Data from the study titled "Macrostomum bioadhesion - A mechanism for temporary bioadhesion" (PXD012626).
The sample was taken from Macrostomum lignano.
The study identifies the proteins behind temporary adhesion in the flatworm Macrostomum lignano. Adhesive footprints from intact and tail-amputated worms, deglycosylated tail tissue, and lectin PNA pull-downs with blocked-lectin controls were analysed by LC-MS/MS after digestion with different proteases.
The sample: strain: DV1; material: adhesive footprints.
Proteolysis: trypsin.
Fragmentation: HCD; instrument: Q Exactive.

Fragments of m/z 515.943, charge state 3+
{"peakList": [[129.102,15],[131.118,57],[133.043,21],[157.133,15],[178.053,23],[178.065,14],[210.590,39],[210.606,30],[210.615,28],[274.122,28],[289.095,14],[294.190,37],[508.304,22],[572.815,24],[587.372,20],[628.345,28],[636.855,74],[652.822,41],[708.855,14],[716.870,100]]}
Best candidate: IC[Carbamidomethyl]QETVIDRRQK
Reliability: 90%
Other possibilities: none close
Mods: carbamidomethylation on C2
Elemental formula: C63H112N22O21S
Calculated mass: 1544.8093 Da
Explained intensity: 56%
Backbone bonds with an ion: 4 of 11
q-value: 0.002
Neutral mass: 1544.807 Da
Stretches of unproven order: Q3-E4, T5-D8, R9-K12
Annotation:
| m/z | ion |
|---|---|
| 129.102 | y1-H2O |
| 133.043 | imm. C(cam) |
| 274.122 | b2 |
| 289.095 | internal C[Carbamidomethyl]Q |
| 294.190 | y4++ |
| 508.304 | y8++ |
| 587.372 | y4 |
| 628.345 | y10-NH3++ |
| 636.855 | y10++ |
| 716.870 | y11++ |